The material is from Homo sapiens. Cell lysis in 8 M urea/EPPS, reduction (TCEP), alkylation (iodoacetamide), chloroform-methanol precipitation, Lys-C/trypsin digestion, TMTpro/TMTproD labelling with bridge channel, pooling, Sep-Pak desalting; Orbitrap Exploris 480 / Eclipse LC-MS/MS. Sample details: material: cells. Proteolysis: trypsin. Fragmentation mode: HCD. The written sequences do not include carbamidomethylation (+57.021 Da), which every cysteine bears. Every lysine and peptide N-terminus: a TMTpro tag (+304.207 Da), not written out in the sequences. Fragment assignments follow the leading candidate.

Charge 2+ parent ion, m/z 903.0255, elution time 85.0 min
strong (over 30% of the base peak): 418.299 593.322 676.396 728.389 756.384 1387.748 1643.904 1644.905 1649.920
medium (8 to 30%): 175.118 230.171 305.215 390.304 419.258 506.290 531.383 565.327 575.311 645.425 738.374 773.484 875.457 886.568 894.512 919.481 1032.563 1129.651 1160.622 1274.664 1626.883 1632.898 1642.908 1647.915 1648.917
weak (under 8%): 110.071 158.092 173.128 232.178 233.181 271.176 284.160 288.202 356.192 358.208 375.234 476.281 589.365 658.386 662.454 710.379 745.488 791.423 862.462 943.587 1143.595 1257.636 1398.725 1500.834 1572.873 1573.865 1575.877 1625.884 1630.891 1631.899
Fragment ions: 158.092 is y1-NH3, 175.118 is y1, 271.176 is y2-NH3, 288.202 is y2, 305.215 is intact tag, 356.192 is int. LNQ, 358.208 is y3-NH3, 375.234 is y3, 390.304 is a1, 418.299 is b1, 476.281 is y4, 531.383 is b2, 589.365 is y5, 645.425 is b3, 658.386 is y6-H2O, 676.396 is y6, 745.488 is a4, 773.484 is b4, 791.423 is y7, 862.462 is y8, 886.568 is b5, 894.512 is p-NH3 2+, 919.481 is y9, 943.587 is b6, 1032.563 is y10, 1129.651 is b8, 1143.595 is y11-NH3, 1160.622 is y11, 1257.636 is y12-NH3, 1274.664 is y12, 1387.748 is y13
Sequence: ILNQLGADSLTSLR (prob. 99%)
Modified residues: only the fixed ones
Theoretical neutral mass: 1804.0379 Da
Error: -0.8 ppm
Matched intensity: 46%
Bond coverage: 13 of 13
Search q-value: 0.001
Organism: Homo sapiens
Measured neutral mass: 1804.036 Da